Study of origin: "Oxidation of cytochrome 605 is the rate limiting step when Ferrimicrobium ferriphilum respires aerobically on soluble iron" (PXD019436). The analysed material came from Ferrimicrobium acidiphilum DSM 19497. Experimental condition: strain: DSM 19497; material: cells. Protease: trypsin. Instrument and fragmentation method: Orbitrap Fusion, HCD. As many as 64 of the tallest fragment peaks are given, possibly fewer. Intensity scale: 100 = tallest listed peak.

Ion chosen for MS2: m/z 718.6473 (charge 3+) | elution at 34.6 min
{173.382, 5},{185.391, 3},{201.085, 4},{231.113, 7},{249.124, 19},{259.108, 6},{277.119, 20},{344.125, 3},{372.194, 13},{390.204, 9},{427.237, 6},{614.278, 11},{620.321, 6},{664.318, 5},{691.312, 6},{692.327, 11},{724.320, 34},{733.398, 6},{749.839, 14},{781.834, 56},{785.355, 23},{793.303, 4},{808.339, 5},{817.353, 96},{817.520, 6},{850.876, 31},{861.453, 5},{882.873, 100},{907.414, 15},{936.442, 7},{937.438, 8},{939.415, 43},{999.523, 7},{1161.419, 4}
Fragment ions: 664.318 is y5, 614.278 is y10(2+), 724.320 is y12(2+) +GY, 781.834 is y13(2+) +D, 817.353 is y14(2+) +A, 882.873 is y15(2+) +M, 939.415 is y16(2+) +I, 277.119 is b2 +EF, 390.204 is b3 +I, 749.839 is y13-64(2+), 785.355 is y14-64(2+), 850.876 is y15-64(2+), 907.414 is y16-64(2+), 259.108 is b2-18, 372.194 is b3-18, 249.124 is a2
Likeliest peptide: EFIMADGYSFDVDRDAM[Oxidation]R - 0.90
Molecular formula: C92H136N24O32S2
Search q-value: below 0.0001
Protein match: Proline--tRNA ligase (proS, A0A0D8FWE4)
Species: Ferrimicrobium acidiphilum
Residues the ladder does not order: E1-F2, G7-Y8, S9-D13, R14-R18